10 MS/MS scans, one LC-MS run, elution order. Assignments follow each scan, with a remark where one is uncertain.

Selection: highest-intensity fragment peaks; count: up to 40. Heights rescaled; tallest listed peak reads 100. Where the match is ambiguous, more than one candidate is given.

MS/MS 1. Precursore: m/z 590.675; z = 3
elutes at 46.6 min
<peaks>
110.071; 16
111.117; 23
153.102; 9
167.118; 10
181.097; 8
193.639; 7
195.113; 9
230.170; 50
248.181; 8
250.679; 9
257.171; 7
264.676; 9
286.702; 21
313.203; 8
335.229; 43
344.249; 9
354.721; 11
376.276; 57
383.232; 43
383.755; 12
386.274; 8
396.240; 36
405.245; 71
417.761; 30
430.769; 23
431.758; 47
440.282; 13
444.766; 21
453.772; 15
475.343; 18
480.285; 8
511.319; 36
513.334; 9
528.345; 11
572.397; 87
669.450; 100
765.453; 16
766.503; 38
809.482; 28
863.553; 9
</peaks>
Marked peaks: 376.276 y1+, 475.343 y2+, 572.397 y3+, 286.702 y3++, 669.450 y4+, 335.229 y4++, 766.503 y5+, 383.755 y5++, 863.553 y6+, 386.274 b1+, 193.639 b1++, 528.345 b3+, 264.676 b3++, 313.203 b4++, 440.282 b2-NH3+, 511.319 b3-NH3+, 354.721 b5-H3PO4++, 809.482 b6-H3PO4+, 405.245 b6-H3PO4++, 453.772 b7-H3PO4++, 167.118 internal PP-CO, 195.113 internal PP, 230.170 intact tag
Assignment: [TMT6plex]-RAAPT[Phospho]TPPPPVK[TMT6plex] (uncertain, 55%); alternatively [TMT6plex]-RAAPTT[Phospho]PPPPVK[TMT6plex] (uncertain, 45%)
Localization is not certain.
Neutral mass: 1769.003 Da

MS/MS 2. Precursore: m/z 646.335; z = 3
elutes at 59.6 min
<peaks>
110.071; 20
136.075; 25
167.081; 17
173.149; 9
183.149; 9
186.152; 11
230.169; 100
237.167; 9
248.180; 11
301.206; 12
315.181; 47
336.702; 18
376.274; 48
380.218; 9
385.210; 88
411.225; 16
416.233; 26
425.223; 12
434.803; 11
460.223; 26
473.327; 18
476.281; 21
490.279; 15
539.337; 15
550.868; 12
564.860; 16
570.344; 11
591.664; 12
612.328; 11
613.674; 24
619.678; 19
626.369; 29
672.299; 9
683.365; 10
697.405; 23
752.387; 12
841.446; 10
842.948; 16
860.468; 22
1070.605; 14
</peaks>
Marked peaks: 376.274 y1+, 539.337 y2+, 626.369 y3+, 697.405 y4+, 860.468 y5+, 1070.605 y7+, 301.206 b1+, 416.233 b2+, 315.181 b4++, 612.328 b4-NH3+, 683.365 b5-NH3+, 385.210 b6-H3PO4++, 490.279 b8-H3PO4++, 613.674 p-H3PO4+++, 136.075 imm(Y), 230.169 intact tag
Assignment: [TMT6plex]-ADGRAS[Phospho]PLYASYK[TMT6plex] (secure, 99%)
Calculated monoisotopic mass: 1935.9861 Da
Matched intensity: 60%
Backbone bonds with an ion: 9 of 12
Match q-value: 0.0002
Neutral mass: 1935.983 Da
Stretches of unproven order: G3-R4, A5-S6, P7-L8

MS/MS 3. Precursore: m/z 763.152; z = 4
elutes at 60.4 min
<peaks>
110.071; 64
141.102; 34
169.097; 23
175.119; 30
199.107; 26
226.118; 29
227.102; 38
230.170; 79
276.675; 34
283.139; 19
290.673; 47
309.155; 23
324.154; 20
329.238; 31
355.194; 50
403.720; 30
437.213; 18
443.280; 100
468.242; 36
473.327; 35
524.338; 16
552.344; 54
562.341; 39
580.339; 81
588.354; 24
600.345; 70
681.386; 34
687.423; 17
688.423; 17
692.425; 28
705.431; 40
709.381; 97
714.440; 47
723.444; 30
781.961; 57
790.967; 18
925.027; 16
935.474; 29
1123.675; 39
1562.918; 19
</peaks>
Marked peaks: 175.119 y1+, 600.345 y5+, 329.238 b1+, 443.280 b2+, 580.339 b3+, 290.673 b3++, 709.381 b4+, 355.194 b4++, 403.720 b5++, 935.474 b6+, 468.242 b6++, 1123.675 y8-H3PO4+, 562.341 y8-H3PO4++, 1562.918 y13-H3PO4+, 781.961 y13-H3PO4++, 925.027 y17-H3PO4++, 552.344 a3+, 681.386 a4+, 141.102 internal PA-CO, 169.097 internal PA, 199.107 internal TP, 226.118 internal PAG, 227.102 internal EP, 283.139 internal PAGG, 324.154 internal PEP, 110.071 imm(H), 230.170 intact tag
Assignment: [TMT6plex]-VNHEPEPAGGATPGATLPK[TMT6plex]S[Phospho]PSQLR (probable, 90%)
Calculated monoisotopic mass: 3048.5799 Da
Matched intensity: 77%
Backbone bonds with an ion: 8 of 24
Neutral mass: 3048.579 Da
Stretches of unproven order: P7-S20, P21-L24

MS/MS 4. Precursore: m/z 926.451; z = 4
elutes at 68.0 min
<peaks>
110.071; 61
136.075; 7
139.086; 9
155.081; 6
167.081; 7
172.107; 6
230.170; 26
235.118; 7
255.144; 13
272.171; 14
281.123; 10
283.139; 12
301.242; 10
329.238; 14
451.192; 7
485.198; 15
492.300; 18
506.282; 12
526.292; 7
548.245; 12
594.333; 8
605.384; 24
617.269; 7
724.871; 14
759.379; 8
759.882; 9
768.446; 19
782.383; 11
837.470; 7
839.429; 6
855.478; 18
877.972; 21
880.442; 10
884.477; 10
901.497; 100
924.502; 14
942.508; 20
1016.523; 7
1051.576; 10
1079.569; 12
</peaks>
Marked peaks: 272.171 y2+, 506.282 y4+, 901.497 y8+, 1016.523 y9+, 329.238 b1+, 492.300 b2+, 605.384 b3+, 768.446 b4+, 855.478 b5+, 942.508 b6+, 1079.569 b7+, 724.871 b11++, 782.383 b12++, 255.144 y2-NH3+, 884.477 y8-NH3+, 759.379 y14-H3PO4++, 837.470 b5-H2O+, 924.502 b6-H2O+, 880.442 b14-H2O++, 301.242 a1+, 1051.576 a7+, 155.081 internal PG, 235.118 internal HP, 283.139 internal PGQ, 451.192 internal PTHD, 485.198 internal PGQSD, 548.245 internal PPTHD, 110.071 imm(H), 136.075 imm(Y), 230.170 intact tag, 759.882 y14-H3PO4++ 13C
Assignment: [TMT6plex]-VYLYSSHPGQSDLTVPNS[Phospho]PPTHDPGLQPHPR (favoured, 80%); alternatively [TMT6plex]-VYLYSSHPGQSDLT[Phospho]VPNSPPTHDPGLQPHPR (outside chance, 5%)
Localization is not certain.
Neutral mass: 3701.775 Da

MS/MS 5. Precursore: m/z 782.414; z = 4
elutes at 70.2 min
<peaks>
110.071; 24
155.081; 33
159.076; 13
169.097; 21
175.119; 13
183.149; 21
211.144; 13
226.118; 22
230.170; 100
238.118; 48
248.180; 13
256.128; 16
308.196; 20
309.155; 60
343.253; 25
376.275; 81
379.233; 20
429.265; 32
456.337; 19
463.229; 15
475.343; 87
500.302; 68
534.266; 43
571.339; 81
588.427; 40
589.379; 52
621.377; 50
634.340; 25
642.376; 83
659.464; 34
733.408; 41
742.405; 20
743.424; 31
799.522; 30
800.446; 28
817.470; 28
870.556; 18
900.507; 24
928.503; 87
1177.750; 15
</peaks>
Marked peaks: 376.275 y1+, 475.343 y2+, 588.427 y3+, 659.464 y4+, 621.377 y10++, 429.265 b3+, 500.302 b4+, 571.339 b5+, 642.376 b6+, 743.424 b7+, 800.446 b8+, 928.503 b9+, 799.522 y6-CH4SO+, 870.556 y7-CH4SO+, 1177.750 y10-CH4SO+, 589.379 y10-CH4SO++, 900.507 a9+, 155.081 internal PG, 159.076 internal TG, 169.097 internal AP, 183.149 internal PL-CO, 211.144 internal PL, 226.118 internal QP, 238.118 internal PGT-H2O, 256.128 internal PGT, 308.196 internal PPL, 379.233 internal APPL, 230.170 intact tag
Assignment: [TMT6plex]-GAAAAATGQPGTAPAGT[Phospho]PGAPPLAGM[Oxidation]AIVK[TMT6plex] (uncertain, 55%); alternatively [TMT6plex]-GAAAAATGQPGT[Phospho]APAGTPGAPPLAGM[Oxidation]AIVK[TMT6plex] (outside chance, 30%)
Localization is not certain.
Neutral mass: 3125.627 Da

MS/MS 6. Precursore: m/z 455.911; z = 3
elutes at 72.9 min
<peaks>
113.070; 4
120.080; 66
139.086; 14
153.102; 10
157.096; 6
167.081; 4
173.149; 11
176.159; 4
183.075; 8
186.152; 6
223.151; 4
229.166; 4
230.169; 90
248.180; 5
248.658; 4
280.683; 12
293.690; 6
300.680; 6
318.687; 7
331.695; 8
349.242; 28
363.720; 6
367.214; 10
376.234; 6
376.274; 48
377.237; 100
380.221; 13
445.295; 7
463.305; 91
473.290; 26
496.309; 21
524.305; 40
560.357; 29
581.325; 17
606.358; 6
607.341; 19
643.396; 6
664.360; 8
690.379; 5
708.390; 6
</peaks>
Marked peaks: 376.274 y1+, 463.305 y2+, 560.357 y3+, 280.683 y3++, 377.237 b1+, 524.305 b2+, 445.295 y2-H2O+, 223.151 y2-H2O++, 643.396 y4-H3PO4+, 607.341 b3-H2O+, 708.390 b4-H3PO4+, 349.242 a1+, 496.309 a2+, 120.080 imm(F), 230.169 intact tag
Assignment: [TMT6plex]-FFTT[Phospho]PSK[TMT6plex] (probable, 85%); alternatively [TMT6plex]-FFT[Phospho]TPSK[TMT6plex] (outside chance, 10%)
Localization is not certain.
Calculated monoisotopic mass: 1364.7147 Da
Matched intensity: 73%
Backbone bonds with an ion: 5 of 6
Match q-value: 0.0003
Neutral mass: 1364.711 Da
Stretches of unproven order: T3-T4

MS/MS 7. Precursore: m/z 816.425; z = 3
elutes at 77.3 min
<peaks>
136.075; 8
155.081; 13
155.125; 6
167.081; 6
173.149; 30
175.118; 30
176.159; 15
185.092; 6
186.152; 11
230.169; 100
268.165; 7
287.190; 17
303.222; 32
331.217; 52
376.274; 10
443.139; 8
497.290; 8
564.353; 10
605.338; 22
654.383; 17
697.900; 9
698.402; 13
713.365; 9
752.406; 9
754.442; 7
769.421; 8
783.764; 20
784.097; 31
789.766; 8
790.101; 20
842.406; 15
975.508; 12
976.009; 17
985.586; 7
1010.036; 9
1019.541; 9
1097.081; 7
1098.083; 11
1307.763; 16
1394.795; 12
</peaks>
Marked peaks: 175.118 y1+, 605.338 y5+, 752.406 y6+, 1307.763 y9+, 654.383 y9++, 1394.795 y10+, 697.900 y10++, 754.442 y11++, 331.217 b1+, 1010.036 y16-H3PO4++, 497.290 b3-H3PO4+, 713.365 b5-H3PO4+, 842.406 b6-H3PO4+, 303.222 a1+, 783.764 p-H3PO4+++, 155.081 internal PG, 167.081 internal SP-H2O, 185.092 internal SP, 268.165 internal PGL, 136.075 imm(Y), 230.169 intact tag, 698.402 y10++ 13C, 784.097 p-H3PO4+++ 13C
Assignment: [TMT6plex]-TPS[Phospho]SEEISPTK[TMT6plex]FPGLYR (favoured, 65%); alternatively [TMT6plex]-TPSS[Phospho]EEISPTK[TMT6plex]FPGLYR (outside chance, 30%)
Localization is not certain.
Neutral mass: 2446.253 Da

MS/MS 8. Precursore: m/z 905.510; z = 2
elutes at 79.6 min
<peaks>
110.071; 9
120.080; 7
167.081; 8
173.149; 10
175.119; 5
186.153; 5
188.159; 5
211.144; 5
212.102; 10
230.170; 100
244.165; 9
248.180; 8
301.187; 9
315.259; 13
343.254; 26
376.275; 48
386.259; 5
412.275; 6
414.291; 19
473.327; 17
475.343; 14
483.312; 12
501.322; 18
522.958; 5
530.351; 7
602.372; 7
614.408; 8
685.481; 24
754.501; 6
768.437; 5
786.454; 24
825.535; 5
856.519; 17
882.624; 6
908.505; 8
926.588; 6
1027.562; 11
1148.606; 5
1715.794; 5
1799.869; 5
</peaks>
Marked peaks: 376.275 y1+, 475.343 y2+, 685.481 y4+, 343.254 b1+, 414.291 b2+, 501.322 b3+, 614.408 b4+, 786.454 b6+, 754.501 y5-H3PO4+, 825.535 y6-H3PO4+, 926.588 y7-H3PO4+, 483.312 b3-H2O+, 768.437 b6-H2O+, 1027.562 b9-H3PO4+, 315.259 a1+, 473.327 a3+, 856.519 p-H3PO4++, 211.144 internal PL, 230.170 intact tag
Assignment: [TMT6plex]-LASLGDTAS[Phospho]PLVK[TMT6plex] (secure, 98%)
Calculated monoisotopic mass: 1809.0055 Da
Matched intensity: 73%
Backbone bonds with an ion: 8 of 12
Neutral mass: 1809.005 Da
Stretches of unproven order: G5-D6, T7-S9, P10-L11

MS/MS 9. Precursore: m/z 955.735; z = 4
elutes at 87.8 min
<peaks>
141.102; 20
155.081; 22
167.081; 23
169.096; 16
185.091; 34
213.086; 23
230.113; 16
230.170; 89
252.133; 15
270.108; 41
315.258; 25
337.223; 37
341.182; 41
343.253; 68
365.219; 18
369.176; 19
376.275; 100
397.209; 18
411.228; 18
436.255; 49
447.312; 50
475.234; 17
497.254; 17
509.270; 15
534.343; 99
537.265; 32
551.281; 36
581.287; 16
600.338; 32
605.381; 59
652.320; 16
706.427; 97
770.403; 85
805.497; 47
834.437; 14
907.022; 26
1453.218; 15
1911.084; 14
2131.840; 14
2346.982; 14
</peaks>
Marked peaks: 376.275 y1+, 447.312 y2+, 534.343 y3+, 605.381 y4+, 706.427 y5+, 805.497 y6+, 907.022 y17++, 343.253 b1+, 600.338 b3+, 770.403 b5-H3PO4+, 315.258 a1+, 141.102 internal PA-CO, 155.081 internal PG, 167.081 internal PS-H2O, 169.096 internal PA, 185.091 internal PS, 213.086 internal PD, 230.113 internal TQ, 252.133 internal PGP, 270.108 internal PDG, 365.219 internal PGPL, 369.176 internal PDGV, 397.209 internal PLAD, 436.255 internal PGPLA, 537.265 internal PAPDGV, 551.281 internal PGPLAD, 230.170 intact tag
Assignment: [TMT6plex]-LPC[Carbamidomethyl]TS[Phospho]PSGSTTTQPAPDGVPGPLADTSLVTASAK[TMT6plex] (uncertain, 60%); alternatively [TMT6plex]-LPC[Carbamidomethyl]T[Phospho]SPSGSTTTQPAPDGVPGPLADTSLVTASAK[TMT6plex] (outside chance, 20%)
Localization is not certain.
Neutral mass: 3818.911 Da

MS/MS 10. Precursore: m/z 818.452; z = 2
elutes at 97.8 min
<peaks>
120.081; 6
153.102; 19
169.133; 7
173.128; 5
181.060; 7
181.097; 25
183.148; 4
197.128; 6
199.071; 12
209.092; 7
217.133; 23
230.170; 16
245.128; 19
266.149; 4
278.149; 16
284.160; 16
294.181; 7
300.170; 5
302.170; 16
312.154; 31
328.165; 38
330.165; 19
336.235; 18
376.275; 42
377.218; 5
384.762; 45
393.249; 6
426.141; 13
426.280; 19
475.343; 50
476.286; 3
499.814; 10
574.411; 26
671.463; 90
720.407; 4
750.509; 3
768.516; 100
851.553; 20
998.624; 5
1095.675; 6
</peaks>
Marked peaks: 376.275 y1+, 475.343 y2+, 574.411 y3+, 671.463 y4+, 768.516 y5+, 330.165 b3+, 851.553 y6-H3PO4+, 426.280 y6-H3PO4++, 998.624 y7-H3PO4+, 499.814 y7-H3PO4++, 1095.675 y8-H3PO4+, 199.071 b2-H2O+, 312.154 b3-H2O+, 302.170 a3+, 169.133 internal PV-CO, 197.128 internal PV, 217.133 internal PF-CO, 245.128 internal PF, 294.181 internal PPV, 393.249 internal PPVV, 426.141 internal PFT[Phospho], 120.081 imm(F), 230.170 intact tag
Assignment: [Acetyl]-SSILPFT[Phospho]PPVVK[TMT6plex] (secure, 99%)
Calculated monoisotopic mass: 1634.8888 Da
Matched intensity: 71%
Backbone bonds with an ion: 6 of 11
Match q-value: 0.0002
Neutral mass: 1634.889 Da
Stretches of unproven order: S1-I3, L4-T7

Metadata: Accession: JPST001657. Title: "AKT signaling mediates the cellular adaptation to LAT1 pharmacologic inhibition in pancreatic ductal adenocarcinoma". Origin (species): Homo sapiens. Proteolysis was carried out with trypsin. Mass spectrometer: Q Exactive.